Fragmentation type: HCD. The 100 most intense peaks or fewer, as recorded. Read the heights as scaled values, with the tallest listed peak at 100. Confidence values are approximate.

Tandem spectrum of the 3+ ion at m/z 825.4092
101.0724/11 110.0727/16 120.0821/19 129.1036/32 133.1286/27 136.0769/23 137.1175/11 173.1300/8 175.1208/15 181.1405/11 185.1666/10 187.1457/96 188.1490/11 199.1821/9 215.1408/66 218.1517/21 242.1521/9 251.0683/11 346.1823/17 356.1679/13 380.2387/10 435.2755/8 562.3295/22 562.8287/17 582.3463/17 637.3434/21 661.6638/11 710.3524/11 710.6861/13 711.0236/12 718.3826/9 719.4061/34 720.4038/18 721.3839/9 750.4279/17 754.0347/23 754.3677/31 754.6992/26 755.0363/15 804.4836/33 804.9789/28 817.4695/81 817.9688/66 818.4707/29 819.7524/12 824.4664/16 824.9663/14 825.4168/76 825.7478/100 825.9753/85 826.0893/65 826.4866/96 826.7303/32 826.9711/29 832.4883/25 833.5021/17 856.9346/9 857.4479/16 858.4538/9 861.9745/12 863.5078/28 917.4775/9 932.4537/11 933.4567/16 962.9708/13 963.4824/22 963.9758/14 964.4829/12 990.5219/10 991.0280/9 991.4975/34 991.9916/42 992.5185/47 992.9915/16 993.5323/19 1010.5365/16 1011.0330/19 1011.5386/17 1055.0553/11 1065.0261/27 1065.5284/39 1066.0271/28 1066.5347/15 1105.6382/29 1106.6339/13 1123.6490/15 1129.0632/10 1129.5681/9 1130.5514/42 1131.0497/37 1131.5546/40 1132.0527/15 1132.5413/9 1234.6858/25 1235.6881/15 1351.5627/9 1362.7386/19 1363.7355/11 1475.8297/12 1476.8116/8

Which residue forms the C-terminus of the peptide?
That is arginine (R).

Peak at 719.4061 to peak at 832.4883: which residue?
Gap: 113.0822 | Match: leucine or isoleucine (L/I) | Residue mass: 113.0841

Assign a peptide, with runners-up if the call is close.
- TIMFGPDKC[Carbamidomethyl]GEDYKLHFIFR (0.99)

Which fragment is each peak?
* 110.0727 = imm. H
* 120.0821 = imm. F
* 136.0769 = imm. Y
* 175.1208 = y1
* 187.1457 = a2
* 188.1490 = a2 isotope
* 215.1408 = b2
* 346.1823 = b3
* 435.2755 = y3
* 562.3295 = y8++
* 562.8287 = y8++ isotope
* 582.3463 = y4
* 710.3524 = y17+++
* 710.6861 = y17+++ isotope
* 711.0236 = y17+++ 2nd isotope
* 719.4061 = y5
* 720.4038 = y5 isotope
* 754.0347 = y18+++
* 754.3677 = y18+++ isotope
* 754.6992 = y18+++ 2nd isotope
* 755.0363 = y18+++ 3rd isotope
* 825.4168 = prec+++
* 825.7478 = prec+++ isotope
* 826.0893 = prec+++ 2nd isotope
* 832.4883 = y6
* 856.9346 = y13++
* 962.9708 = y15++
* 991.4975 = y16++
* 991.9916 = y16++ isotope
* 1065.0261 = y17++
* 1065.5284 = y17++ isotope
* 1066.0271 = y17++ 2nd isotope
* 1066.5347 = y17++ 3rd isotope
* 1123.6490 = y8
* 1130.5514 = y18++
* 1131.0497 = y18++ isotope
* 1131.5546 = y18++ 2nd isotope
* 1132.0527 = y18++ 3rd isotope
* 1351.5627 = b12